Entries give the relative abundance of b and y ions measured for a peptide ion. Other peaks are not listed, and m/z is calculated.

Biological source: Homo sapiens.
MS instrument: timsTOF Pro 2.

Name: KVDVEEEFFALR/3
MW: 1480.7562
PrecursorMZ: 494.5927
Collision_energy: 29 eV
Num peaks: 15
288.203 17 y2
350.679 20 b6++
359.240 27 y3
442.266 35 b4
506.309 100 y4
571.309 21 b5
653.377 56 y5
654.330 11 b11++
700.351 36 b6
782.420 19 y6
829.394 20 b7
911.462 5 y7
976.462 12 b8
1040.505 8 y8
1123.531 7 b9

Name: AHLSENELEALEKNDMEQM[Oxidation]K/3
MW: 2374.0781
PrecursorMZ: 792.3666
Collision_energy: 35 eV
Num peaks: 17
209.103 80 b2
322.187 100 b3
409.219 58 b4
547.759 96 b10++
551.249 62 y4
641.294 70 y10++
682.290 64 y5
781.348 57 b7
789.892 16 b14++
862.398 20 y14++
894.432 66 b8
983.940 59 y16++
1023.474 44 b9
1027.456 60 y17++
1083.998 66 y18++
1114.994 92 b19++
1168.497 46 y9

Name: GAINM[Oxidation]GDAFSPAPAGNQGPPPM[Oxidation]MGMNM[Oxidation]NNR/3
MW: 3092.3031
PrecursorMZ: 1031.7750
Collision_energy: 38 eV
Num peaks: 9
503.228 71 b5
739.804 47 y13++
852.345 46 y7
889.365 100 y16++
893.382 62 b9
980.414 41 b10
1057.455 66 y20++
1100.971 53 y21++
1148.504 33 b12

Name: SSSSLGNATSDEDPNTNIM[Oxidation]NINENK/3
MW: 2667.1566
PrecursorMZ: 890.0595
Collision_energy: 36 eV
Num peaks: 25
261.156 47 y2
390.198 46 y3
462.219 40 b5
496.247 52 y8++
504.241 60 y4
660.814 86 y11++
704.321 60 b8
709.341 53 y12++
731.368 30 y6
766.854 42 y13++
805.369 100 b9
878.404 41 y7
892.401 65 b10
932.405 16 y16++
982.929 53 y17++
991.488 40 y8
1007.428 35 b11
1018.447 62 y18++
1075.469 53 y19++
1103.979 51 y20++
1105.531 39 y9
1206.578 36 y10
1251.497 39 b13
1417.674 28 y12
1462.593 44 b15

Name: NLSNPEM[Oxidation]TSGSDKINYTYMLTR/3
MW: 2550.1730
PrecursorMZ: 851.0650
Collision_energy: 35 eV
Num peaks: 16
228.134 62 b2
429.209 52 b4
474.236 88 y7++
651.847 65 y10++
683.354 37 y5
781.388 47 y13++
784.402 40 y6
802.340 64 b7
824.904 53 y14++
875.427 78 y15++
947.466 33 y7
1061.508 32 y8
1061.993 100 y18++
1119.014 46 y19++
1162.530 90 y20++
1174.593 61 y9

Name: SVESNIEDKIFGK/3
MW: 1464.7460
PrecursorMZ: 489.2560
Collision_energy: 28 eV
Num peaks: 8
532.293 81 y9++
575.809 94 y10++
630.309 34 b6
631.817 71 b11++
640.330 100 y11++
707.409 83 y6
836.451 38 y7
949.535 89 y8

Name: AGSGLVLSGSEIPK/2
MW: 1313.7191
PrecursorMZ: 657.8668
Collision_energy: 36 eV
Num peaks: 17
244.166 92 y2
273.119 99 b4
357.250 77 y3
386.203 100 b5
485.272 55 b6
486.292 94 y4
573.324 79 y5
598.356 43 b7
630.346 44 y6
685.388 57 b8
717.378 88 y7
829.441 32 b10
830.462 69 y8
929.530 88 y9
1042.614 25 y10
1099.636 74 y11
1186.668 42 y12

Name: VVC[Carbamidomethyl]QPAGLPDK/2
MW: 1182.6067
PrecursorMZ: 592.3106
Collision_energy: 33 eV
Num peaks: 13
359.175 29 b3
359.193 39 y3
472.277 41 y4
487.233 18 b4
529.298 37 y5
584.286 23 b5
600.335 27 y6
697.388 100 y7
825.429 14 b8
825.446 34 y8
985.477 32 y9
1037.508 19 b10
1084.546 23 y10

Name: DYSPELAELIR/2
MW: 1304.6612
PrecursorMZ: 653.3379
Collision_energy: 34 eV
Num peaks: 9
279.098 96 b2
288.203 59 y2
366.130 100 b3
530.330 82 y4
601.367 70 y5
714.451 69 y6
843.493 41 y7
940.546 93 y8
1027.578 43 y9

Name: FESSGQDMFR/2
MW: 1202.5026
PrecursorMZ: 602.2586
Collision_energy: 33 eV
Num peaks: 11
277.118 51 b2
322.187 25 y2
364.150 22 b3
453.228 37 y3
568.255 68 y4
636.262 16 b6
696.313 34 y5
753.335 40 y6
840.367 25 y7
927.399 100 y8
1056.442 46 y9

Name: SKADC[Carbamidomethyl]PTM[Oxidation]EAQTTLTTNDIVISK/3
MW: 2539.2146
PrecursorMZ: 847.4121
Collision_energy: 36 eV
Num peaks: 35
234.145 74 y2
347.229 69 y3
402.198 60 b4
446.297 48 y4
454.186 49 b8++
518.707 50 b9++
552.319 46 y10++
554.226 76 b10++
559.381 100 y5
562.229 48 b5
602.843 44 y11++
618.255 64 b11++
653.367 61 y12++
659.282 23 b6
668.779 43 b12++
674.408 33 y6
717.396 54 y13++
719.303 55 b13++
760.329 56 b7
775.845 50 b14++
788.451 93 y7
826.369 50 b15++
889.499 34 y8
907.365 41 b8
990.547 64 y9
991.427 35 b18++
1036.407 42 b9
1047.970 49 b19++
1097.504 54 b20++
1103.631 48 y10
1107.445 45 b10
1154.046 40 b21++
1204.678 19 y11
1235.503 57 b11
1305.726 25 y12